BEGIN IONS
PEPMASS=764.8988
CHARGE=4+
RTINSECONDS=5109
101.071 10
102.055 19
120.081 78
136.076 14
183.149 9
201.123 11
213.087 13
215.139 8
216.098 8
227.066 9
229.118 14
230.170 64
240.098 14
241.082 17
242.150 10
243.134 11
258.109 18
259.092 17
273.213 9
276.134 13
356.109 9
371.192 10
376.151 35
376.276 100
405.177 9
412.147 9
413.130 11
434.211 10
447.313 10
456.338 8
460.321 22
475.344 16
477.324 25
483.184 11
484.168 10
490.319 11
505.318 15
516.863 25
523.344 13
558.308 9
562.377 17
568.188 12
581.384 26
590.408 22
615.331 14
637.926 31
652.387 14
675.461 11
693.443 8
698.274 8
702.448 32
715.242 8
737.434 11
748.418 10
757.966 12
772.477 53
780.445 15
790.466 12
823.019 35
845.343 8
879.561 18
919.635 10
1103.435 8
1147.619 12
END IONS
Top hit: [Acetyl]-SQDGAS[Phospho]QFQEVILQELELSVK[TMT6plex]K[TMT6plex]
ID confidence: 0.70
Not ruled out: [Acetyl]-S[Phospho]QDGASQFQEVILQELELSVK[TMT6plex]K[TMT6plex] (0.15)
Too few site-determining ions to place the modification firmly.
Source protein: UTP--glucose-1-phosphate uridylyltransferase (Ugp2, Q91ZJ5)
Position in protein: 13-34
Fragment annotation, assuming the first:
101.071 → immonium Q
102.055 → a1
120.081 → immonium F
201.123 → int LS
215.139 → int EL-CO
229.118 → int EV
230.170 → whole tag
240.098 → b2-H2O
241.082 → b2-NH3
242.150 → int LQ
243.134 → int EL
258.109 → b2
276.134 → int QF
356.109 → b3-NH3
371.192 → int LQE
376.276 → y1
405.177 → int FQE
412.147 → b4-H2O
413.130 → b4-NH3
460.321 → y4(2+)
483.184 → b5-H2O
484.168 → b5-NH3
516.863 → y5(2+)
581.384 → y6(2+)
637.926 → y7(2+)
693.443 → y8-H2O(2+)
698.274 → b7-H3PO4
702.448 → y8(2+)
757.966 → y9-NH3(2+)
823.019 → y10(2+)
845.343 → b8-H3PO4
879.561 → y11(2+)
919.635 → y4

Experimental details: Organism: Mus musculus. Sample details: strain: C57BL/6J; material: quadriceps muscle; extract: TiO2 phosphopeptide enrichment (acetyl-lysine flow-through); sex: male; mixed groups: young, aged, aged + Corylin, pooled reference. Digestion of the proteins employed trypsin. The mass spectrometer used for acquisition was Orbitrap Fusion Lumos.